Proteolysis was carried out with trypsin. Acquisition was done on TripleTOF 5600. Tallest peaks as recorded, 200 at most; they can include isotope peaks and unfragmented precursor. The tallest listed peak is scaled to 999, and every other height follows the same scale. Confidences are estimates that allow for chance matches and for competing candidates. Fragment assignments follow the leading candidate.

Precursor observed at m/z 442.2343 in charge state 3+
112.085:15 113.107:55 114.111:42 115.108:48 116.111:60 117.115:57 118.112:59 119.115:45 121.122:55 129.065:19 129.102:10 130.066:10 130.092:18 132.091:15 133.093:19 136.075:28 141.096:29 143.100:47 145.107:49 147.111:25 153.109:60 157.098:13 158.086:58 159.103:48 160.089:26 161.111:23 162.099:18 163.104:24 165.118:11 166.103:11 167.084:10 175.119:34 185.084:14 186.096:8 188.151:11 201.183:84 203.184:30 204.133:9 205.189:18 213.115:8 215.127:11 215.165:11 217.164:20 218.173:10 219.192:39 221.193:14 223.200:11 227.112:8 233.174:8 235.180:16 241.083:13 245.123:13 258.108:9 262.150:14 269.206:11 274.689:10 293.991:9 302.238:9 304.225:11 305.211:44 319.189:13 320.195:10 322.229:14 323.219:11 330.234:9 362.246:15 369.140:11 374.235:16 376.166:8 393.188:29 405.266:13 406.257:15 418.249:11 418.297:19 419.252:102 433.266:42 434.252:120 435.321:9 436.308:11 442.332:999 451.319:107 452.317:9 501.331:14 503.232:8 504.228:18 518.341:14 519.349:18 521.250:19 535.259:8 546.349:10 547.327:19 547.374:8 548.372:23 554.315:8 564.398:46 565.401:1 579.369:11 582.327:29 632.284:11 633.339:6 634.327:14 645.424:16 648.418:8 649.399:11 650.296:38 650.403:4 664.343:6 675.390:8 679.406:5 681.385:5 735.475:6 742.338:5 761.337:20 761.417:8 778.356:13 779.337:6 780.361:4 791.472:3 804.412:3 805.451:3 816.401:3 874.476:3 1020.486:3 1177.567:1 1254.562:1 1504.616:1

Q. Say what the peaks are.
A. 434.252 b(1); 116.111 tag reporter; 118.112 tag reporter; 117.115 tag reporter; 113.107 tag reporter; 121.122 tag reporter; 115.108 tag reporter; 119.115 tag reporter; 305.211 tag ion; 114.111 tag reporter; 650.296 y(5); 175.119 y(1); 393.188 y(3); 761.337 y(6)-NH3; 521.250 y(4); 547.327 b(2); 519.349 a(2); 504.228 y(4)-NH3; 406.257 a(1); 262.150 y(2); 245.123 y(2)-NH3; 778.356 y(6); 632.284 y(5)-H2O; 376.166 y(3)-NH3; 675.390 b(3); 503.232 y(4)-H2O

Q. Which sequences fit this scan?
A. (+304.21)-ELQEQMSR
Confidence: firm, 99%

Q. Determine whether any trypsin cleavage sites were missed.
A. No site was missed.

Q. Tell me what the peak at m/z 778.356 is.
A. The ion y(6) accounts for m/z 778.356: the last 6 residues (QEQMSR), charge 1+.

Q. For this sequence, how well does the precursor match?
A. Computed m/z 442.2326, giving +3.9 ppm error.

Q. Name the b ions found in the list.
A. b1, b2 and b3.